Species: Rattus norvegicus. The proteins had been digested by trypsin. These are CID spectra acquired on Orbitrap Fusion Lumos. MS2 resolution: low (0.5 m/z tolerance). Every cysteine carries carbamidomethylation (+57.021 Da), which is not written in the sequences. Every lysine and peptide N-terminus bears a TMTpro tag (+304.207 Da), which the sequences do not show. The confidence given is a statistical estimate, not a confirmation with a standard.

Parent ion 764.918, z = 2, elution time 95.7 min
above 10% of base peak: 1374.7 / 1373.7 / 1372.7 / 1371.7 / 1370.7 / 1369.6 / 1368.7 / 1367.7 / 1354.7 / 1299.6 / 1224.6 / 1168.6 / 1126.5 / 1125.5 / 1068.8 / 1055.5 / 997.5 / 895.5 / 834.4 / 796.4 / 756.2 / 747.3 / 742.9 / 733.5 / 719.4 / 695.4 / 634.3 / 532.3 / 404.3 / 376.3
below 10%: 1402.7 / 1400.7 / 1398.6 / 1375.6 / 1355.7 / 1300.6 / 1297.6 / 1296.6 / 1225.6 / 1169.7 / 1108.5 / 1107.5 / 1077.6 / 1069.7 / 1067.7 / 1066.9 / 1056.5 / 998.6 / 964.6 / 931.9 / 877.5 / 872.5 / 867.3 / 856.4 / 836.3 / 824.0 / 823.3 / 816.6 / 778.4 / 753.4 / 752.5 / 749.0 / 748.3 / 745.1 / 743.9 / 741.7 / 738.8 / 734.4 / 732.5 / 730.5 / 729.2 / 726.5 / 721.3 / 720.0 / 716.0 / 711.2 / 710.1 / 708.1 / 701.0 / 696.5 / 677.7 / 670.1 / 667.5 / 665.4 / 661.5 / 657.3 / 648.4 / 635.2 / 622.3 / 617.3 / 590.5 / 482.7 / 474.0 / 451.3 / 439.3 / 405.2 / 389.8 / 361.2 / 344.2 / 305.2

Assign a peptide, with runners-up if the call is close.
VQYTVCIWR (secure)

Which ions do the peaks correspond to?
344.2 y2-NH3
361.2 y2
376.3 a1
404.3 b1
405.2 b1 13C
532.3 b2
617.3 y4-NH3
634.3 y4
635.2 y4 13C
667.5 a3
695.4 b3
696.5 b3 13C
733.5 y5
734.4 y5 13C
756.2 precursor-H2O(2+)
778.4 b4-H2O
796.4 b4
834.4 y6
877.5 b5-H2O
895.5 b5
997.5 y7
998.6 y7 13C
1055.5 b6
1056.5 b6 13C
1107.5 y8-H2O
1108.5 y8-NH3
1125.5 y8
1126.5 y8 13C
1168.6 b7
1169.7 b7 13C
1354.7 b8
1355.7 b8 13C

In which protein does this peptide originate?
Complement C4 (C4, P08649), residues 1459 to 1467 (not unique: other genes encoding it, 3).